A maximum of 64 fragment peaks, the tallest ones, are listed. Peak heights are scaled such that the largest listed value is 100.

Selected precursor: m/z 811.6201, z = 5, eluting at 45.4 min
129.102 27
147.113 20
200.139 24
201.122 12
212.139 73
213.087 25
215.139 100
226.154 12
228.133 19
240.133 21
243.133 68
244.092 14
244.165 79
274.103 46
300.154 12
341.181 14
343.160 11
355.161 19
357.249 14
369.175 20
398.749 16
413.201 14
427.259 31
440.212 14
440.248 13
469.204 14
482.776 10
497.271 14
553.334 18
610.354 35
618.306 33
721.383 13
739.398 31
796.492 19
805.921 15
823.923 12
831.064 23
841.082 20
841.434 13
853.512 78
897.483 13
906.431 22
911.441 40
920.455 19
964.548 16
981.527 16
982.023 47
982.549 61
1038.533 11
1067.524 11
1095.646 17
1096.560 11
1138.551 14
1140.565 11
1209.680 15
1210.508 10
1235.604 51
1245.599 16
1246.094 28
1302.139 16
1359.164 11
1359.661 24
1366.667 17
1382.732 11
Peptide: LEGGEVDLKGPKVEAPSLDVHM(+15.99)DSPDINIEGPDVKIPK, high, 90%
Monoisotopic mass: 4053.0616 Da
Mass error: +0.6 ppm
Explained intensity: 55%
Cleavages seen: 13 of 37
From protein: Neuroblast differentiation-associated protein AHNAK (AHNAK, Q09666)
Position in protein: 4937-4974
Organism: Homo sapiens
Order not shown by the fragments: L1-E2, G4-K9, G10-E14, A15-D26, P32-K35
Fragment ions: 129.10 [y1-H2O]; 147.11 [y1]; 200.14 [internal IN-CO]; 201.12 [internal SL]; 213.09 [internal PD]; 215.14 [a2]; 226.15 [y2-H2O]; 228.13 [internal IN]; 243.13 [b2]; 244.09 [internal EGG]; 244.17 [y2]; 300.15 [b3]; 343.16 [internal DIN]; 357.25 [y3]; 369.18 [internal GPDV]; 398.75 [y7++]; 413.20 [internal PSLD]; 427.26 [y8++]; 440.21 [internal PDIN]; 440.25 [internal PDVK]; 482.78 [y9-H2O++]; 553.33 [internal PDVKI]; 796.49 [y7]; 853.51 [y8]; 911.44 [b26+++]; 964.55 [y9-H2O]; 982.55 [y9]; 1038.53 [y29+++]; 1095.65 [y10]; 1209.68 [y11]; 1302.14 [y24++]; 1366.67 [b26++]

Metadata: Sample origin: Homo sapiens. The sample: clinical group: histologically normal; time: fetal; material: heart; extract: basic reversed-phase peptide fractionation; method: basic reversed-phase fractionation, LTQ Orbitrap Elite; fraction: 02. Digestion protease: trypsin. The fragmentation method was HCD.